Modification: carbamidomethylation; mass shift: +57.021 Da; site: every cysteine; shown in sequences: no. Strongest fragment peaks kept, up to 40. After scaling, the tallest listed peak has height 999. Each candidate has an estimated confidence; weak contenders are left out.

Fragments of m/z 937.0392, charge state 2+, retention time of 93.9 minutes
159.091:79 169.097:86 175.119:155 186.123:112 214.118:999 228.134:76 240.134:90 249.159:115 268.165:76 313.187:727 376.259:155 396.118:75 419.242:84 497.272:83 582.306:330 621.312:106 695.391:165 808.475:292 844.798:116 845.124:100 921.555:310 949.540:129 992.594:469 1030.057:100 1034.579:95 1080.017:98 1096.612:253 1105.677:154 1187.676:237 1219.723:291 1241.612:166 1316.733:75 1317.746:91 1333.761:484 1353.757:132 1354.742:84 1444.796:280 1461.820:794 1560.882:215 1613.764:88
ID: VNVVQNNLALLIYLMR (prob. 0.99)
PTMs: none | Formula: C85H145N23O22S | Calculated monoisotopic mass: 1872.0655 Da | Precursor mass error: -0.9 ppm | Matched intensity: 71% | Organism: Drosophila melanogaster | Stretches of unproven order: V1-N2, L14-M15
Annotation: y1 at 175.12 | a2 at 186.12 | b2 at 214.12 | int VQ at 228.13 | b3 at 313.19 | y3 at 419.24 | y4 at 582.31 | y5 at 695.39 | y6 at 808.48 | y7 at 921.56 | y8 at 992.59 | y9 at 1105.68 | y10 at 1219.72 | y11-NH3 at 1316.73 | y11-NH3 13C at 1317.75 | y11 at 1333.76 | y12-NH3 at 1444.80 | y12 at 1461.82 | y13 at 1560.88

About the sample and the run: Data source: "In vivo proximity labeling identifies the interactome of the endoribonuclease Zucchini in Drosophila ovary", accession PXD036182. The sample comes from Drosophila melanogaster. Recorded for this sample: material: ovary; genotype: transgenic Zucchini-TurboID; treatment: bait: Zucchini-TurboID; extract: streptavidin-enriched biotinylated peptides. Enzyme used for proteolysis: trypsin. The instrument was Orbitrap Eclipse, and the fragmentation method was HCD.